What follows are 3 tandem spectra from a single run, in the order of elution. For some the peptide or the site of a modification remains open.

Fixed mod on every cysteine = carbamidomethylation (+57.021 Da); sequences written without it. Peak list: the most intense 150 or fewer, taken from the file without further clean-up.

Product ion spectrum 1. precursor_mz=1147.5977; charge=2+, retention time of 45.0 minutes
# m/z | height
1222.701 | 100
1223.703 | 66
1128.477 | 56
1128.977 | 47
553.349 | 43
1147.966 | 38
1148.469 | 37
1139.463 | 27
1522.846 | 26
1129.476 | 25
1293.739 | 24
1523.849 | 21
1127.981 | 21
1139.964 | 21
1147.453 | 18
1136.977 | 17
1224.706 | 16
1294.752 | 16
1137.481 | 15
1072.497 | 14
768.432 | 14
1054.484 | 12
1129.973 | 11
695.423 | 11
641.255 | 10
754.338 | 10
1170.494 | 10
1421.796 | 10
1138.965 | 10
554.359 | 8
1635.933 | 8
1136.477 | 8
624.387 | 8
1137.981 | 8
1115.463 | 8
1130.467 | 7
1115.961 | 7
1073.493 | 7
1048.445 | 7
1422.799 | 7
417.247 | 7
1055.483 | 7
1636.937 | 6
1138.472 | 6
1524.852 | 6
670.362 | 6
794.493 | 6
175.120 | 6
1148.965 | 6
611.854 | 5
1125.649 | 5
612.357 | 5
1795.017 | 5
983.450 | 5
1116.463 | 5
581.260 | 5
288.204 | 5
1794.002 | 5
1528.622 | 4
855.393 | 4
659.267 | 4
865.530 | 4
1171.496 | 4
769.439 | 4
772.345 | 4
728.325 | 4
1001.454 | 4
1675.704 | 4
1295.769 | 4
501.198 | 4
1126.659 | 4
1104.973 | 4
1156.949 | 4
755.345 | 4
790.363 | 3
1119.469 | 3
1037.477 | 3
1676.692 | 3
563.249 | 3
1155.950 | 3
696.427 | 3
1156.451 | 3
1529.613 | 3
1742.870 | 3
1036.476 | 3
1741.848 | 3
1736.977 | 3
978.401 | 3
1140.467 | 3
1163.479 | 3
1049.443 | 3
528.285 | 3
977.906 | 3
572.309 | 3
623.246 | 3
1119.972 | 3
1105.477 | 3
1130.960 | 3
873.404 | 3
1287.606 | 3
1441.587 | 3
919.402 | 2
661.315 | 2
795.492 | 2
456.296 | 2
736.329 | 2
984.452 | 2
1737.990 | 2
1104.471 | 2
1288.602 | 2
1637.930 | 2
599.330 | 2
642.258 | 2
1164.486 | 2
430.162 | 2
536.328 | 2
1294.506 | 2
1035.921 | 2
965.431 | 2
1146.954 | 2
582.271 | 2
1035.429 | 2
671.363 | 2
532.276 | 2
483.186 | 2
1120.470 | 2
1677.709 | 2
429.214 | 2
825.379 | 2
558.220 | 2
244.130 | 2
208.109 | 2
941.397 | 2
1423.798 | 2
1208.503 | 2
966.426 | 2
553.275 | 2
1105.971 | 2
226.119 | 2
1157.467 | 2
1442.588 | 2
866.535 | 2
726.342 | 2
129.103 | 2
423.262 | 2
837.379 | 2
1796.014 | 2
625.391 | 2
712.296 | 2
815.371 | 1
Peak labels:
y12	1222.701
y12 isotope	1223.703
y5	553.349
y15	1522.846
y13	1293.739
y15 isotope	1523.849
y12 2nd isotope	1224.706
y13 isotope	1294.752
b12	1072.497
b12-H2O	1054.484
y7	695.423
b8-H2O	641.255
b9-H2O	754.338
y14	1421.796
y16	1635.933
y6	624.387
b12 isotope	1073.493
y14 isotope	1422.799
b12-H2O isotope	1055.483
y16 isotope	1636.937
y15 2nd isotope	1524.852
y8	794.493
y1	175.120
y12²⁺	611.854
y11	1125.649
y12²⁺ isotope	612.357
y18 isotope	1795.017
b11-H2O	983.450
y18	1794.002
b10-H2O	855.393
b8	659.267
y9	865.530
b9	772.345
b11	1001.454
b6	501.198
y11 isotope	1126.659
b9-H2O isotope	755.345
y7 isotope	696.427
b19	1741.848
y17	1736.977
internal-PPYAV	528.285
b10	873.404
y8 isotope	795.492
y4	456.296
b11-H2O isotope	984.452
y17 isotope	1737.990
y16 2nd isotope	1637.930
b8-H2O isotope	642.258
b5	430.162
y5-NH3	536.328
b6-H2O	483.186
internal-APPY	429.214
b7	558.220
y14 2nd isotope	1423.798
y9 isotope	866.535
y18 2nd isotope	1796.014
y6 isotope	625.391
Possible peptides:
* GDEGAAGTITQAPPYAVAAPPLAR	confident, 99%
Cleavages seen: 16 of 23
Protein: Cdc42 effector protein 4 (CDC42EP4, Q9H3Q1)
Residues: 241-264

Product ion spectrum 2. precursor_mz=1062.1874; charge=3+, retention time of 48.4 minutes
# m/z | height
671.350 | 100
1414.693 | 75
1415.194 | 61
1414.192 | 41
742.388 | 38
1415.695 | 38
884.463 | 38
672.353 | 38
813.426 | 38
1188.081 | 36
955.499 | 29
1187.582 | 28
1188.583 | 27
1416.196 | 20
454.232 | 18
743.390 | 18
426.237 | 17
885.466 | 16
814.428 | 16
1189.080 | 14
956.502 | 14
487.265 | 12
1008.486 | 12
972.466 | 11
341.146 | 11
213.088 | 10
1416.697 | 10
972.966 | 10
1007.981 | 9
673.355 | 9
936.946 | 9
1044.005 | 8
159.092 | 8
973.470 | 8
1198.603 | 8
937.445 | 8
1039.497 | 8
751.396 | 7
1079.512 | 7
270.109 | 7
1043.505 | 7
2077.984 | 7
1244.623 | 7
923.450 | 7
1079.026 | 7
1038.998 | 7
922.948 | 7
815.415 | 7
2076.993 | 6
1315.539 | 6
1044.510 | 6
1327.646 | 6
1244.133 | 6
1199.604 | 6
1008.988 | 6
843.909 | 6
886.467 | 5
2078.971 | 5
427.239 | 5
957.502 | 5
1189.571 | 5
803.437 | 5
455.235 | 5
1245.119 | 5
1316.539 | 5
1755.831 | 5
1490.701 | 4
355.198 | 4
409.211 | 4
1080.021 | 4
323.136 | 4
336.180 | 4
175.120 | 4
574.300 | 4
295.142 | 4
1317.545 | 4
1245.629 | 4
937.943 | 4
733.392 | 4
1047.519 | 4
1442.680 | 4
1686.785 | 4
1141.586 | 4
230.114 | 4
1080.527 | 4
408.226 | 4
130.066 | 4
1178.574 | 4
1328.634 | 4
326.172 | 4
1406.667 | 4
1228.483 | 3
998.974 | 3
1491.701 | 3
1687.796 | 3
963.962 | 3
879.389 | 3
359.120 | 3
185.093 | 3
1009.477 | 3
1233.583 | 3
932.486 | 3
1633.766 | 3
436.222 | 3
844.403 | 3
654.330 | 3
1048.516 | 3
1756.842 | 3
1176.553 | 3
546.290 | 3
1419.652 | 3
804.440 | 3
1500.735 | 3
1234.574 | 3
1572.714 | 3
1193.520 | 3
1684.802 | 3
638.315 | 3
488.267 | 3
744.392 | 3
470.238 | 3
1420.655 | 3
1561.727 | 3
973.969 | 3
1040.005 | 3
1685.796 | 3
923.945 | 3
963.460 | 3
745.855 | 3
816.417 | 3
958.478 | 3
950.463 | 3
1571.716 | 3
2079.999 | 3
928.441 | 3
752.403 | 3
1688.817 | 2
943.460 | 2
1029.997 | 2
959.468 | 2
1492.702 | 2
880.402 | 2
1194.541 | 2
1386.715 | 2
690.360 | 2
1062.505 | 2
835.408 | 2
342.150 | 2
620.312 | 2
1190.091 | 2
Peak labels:
y7	671.350
y29²⁺ isotope	1414.693
y29²⁺ 2nd isotope	1415.194
y29²⁺	1414.192
y8	742.388
y29²⁺ 3rd isotope	1415.695
y10	884.463
y7 isotope	672.353
y9	813.426
y24²⁺ isotope	1188.081
y11	955.499
y24²⁺	1187.582
y24²⁺ 2nd isotope	1188.583
y8 isotope	743.390
y10 isotope	885.466
y9 isotope	814.428
y24²⁺ 3rd isotope	1189.080
y11 isotope	956.502
y5	487.265
b3-NH3	341.146
internal-PD	213.088
y7 2nd isotope	673.355
immonium W	159.092
y13	1198.603
y21²⁺ isotope	1039.497
internal-GPD	270.109
y21 isotope	2077.984
y21²⁺	1038.998
y21	2076.993
y14	1327.646
y25²⁺	1244.133
y13 isotope	1199.604
y10 2nd isotope	886.467
y21 2nd isotope	2078.971
y11 2nd isotope	957.502
y18	1755.831
y7²⁺	336.180
y1	175.120
y6	574.300
y15	1442.680
y12	1141.586
y24-H2O²⁺	1178.574
internal-PDL	326.172
internal-PS	185.093
y7-NH3	654.330
y18 isotope	1756.842
y16 isotope	1572.714
y17	1684.802
b13-NH3²⁺	638.315
y5 isotope	488.267
y8 2nd isotope	744.392
y5-NH3	470.238
y21²⁺ 2nd isotope	1040.005
y17 isotope	1685.796
y16	1571.716
b3-NH3 isotope	342.150
Possible peptides:
* [Carbamyl]-EGKAGPDLPSLPSHALEDEGWAAAAPSPGSAR	leaning, 75%
* EGK[Carbamyl]AGPDLPSLPSHALEDEGWAAAAPSPGSAR	doubtful, 25%
Positional isomers that this scan does not fully resolve.
Protein: Cdc42 effector protein 4 (CDC42EP4, Q9H3Q1)
Residues: 266-297

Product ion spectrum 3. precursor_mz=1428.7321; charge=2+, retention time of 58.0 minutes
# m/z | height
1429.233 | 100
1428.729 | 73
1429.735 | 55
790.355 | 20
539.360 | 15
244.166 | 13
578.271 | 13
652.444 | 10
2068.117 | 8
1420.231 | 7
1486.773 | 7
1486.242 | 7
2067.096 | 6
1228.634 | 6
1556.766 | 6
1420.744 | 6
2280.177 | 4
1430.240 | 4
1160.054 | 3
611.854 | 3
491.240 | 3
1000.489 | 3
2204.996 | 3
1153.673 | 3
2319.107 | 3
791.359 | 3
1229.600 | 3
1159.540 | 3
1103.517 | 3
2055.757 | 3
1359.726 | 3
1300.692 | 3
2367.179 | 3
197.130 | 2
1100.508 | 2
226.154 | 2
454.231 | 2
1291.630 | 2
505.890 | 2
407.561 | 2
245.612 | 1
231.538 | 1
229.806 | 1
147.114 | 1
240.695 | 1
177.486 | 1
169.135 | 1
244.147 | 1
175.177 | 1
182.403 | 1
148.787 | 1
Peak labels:
precursor²⁺ isotope	1429.233
precursor²⁺	1428.729
precursor²⁺ 2nd isotope	1429.735
b9	790.355
y5	539.360
y2	244.166
b7	578.271
y6	652.444
precursor-NH3²⁺	1420.231
y19	2067.096
b16	1556.766
precursor-NH3²⁺ isotope	1420.744
precursor²⁺ 3rd isotope	1430.240
b6	491.240
b11	1000.489
b22	2204.996
y11	1153.673
b9 isotope	791.359
b23²⁺	1159.540
y12	1300.692
internal-PV	197.130
y2-H2O	226.154
y1	147.114
internal-PV-CO	169.135
Possible peptides:
* GAAGPHSPDPLLDEQAFGDLTDLPVVPK	fairly confident, 90%
Cleavages seen: 10 of 27
Protein: Cdc42 effector protein 4 (CDC42EP4, Q9H3Q1)
Residues: 168-195

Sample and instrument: The sample derives from Homo sapiens. The fragments were produced by HCD.